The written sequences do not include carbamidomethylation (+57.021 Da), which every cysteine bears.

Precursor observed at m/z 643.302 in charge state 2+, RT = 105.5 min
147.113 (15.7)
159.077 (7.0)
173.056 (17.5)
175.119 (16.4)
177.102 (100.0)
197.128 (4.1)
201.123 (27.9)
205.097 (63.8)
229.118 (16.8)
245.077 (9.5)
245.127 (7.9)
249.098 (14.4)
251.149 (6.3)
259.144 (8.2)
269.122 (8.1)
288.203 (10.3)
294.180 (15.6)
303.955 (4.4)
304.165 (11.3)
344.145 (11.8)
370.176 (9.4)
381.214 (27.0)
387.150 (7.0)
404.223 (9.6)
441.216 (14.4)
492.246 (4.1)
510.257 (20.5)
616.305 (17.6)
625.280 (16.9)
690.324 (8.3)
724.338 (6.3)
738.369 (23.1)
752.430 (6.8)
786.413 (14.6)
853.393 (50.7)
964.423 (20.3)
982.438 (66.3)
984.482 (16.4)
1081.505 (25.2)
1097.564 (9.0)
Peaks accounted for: 147.113 y1, 294.180 y2, 381.214 y3, 510.257 y4, 625.280 y5, 738.369 y6, 853.393 y7, 982.438 y8, 1081.505 y9, 205.097 b2, 304.165 b3, 492.246 y4-18, 964.423 y8-18, 177.102 a2, 201.123 VE-28 internal, 229.118 VE internal, 245.077 ED internal, 344.145 VED internal
Peptide: GFVEDLDESFK
Estimated confidence: 99%
Could also be: none in contention
PTMs: none
Share of listed intensity explained: 70%
Cleavages seen: 9 of 10
Organism: Homo sapiens
Precursor neutral mass: 1284.589 Da

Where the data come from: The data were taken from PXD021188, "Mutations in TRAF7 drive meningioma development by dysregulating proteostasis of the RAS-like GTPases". The sample under study is from Homo sapiens. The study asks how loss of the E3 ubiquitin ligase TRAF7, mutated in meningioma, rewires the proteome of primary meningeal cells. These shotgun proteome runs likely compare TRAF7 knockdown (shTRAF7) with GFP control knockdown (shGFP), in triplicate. Experimental condition: material: primary meningeal cells; extract: tryptic digest, total proteome. enzyme=trypsin. Source instrument: Q Exactive HF.